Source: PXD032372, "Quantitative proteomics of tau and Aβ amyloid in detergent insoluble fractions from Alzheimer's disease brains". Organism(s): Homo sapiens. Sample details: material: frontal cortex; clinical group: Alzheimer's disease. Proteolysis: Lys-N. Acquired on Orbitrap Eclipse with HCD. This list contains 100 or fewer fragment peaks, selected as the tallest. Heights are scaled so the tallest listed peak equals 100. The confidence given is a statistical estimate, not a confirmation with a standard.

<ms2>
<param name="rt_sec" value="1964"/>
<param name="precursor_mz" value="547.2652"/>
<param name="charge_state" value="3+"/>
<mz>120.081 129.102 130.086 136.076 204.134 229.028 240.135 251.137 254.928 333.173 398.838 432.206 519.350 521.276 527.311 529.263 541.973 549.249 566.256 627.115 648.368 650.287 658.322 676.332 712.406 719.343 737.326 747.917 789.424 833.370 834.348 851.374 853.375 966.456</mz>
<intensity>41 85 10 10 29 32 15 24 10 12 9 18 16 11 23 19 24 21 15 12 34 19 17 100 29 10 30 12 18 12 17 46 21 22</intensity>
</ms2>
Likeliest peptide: KESSPFINSTDTEKG 99%
Mods: none | Elemental formula: C69H110N18O28 | Calculated monoisotopic mass: 1638.7737 Da | Protein match: Solute carrier family 12 member 5 (SLC12A5, Q9H2X9) | Species: Homo sapiens | Observed mass: 1638.774 Da | Order not shown by the fragments: K1-S4, D11-T12, K14-G15
Marked peaks:
120.081 F immonium
204.134 y2+
240.135 b2-H2O+
333.173 y3+
432.206 b4+
529.263 b5+
549.249 y5+
650.287 y6+
658.322 b6-H2O+
676.332 b6+
737.326 y7+
789.424 b7+
833.370 y8-H2O+
834.348 y8-NH3+
851.374 y8+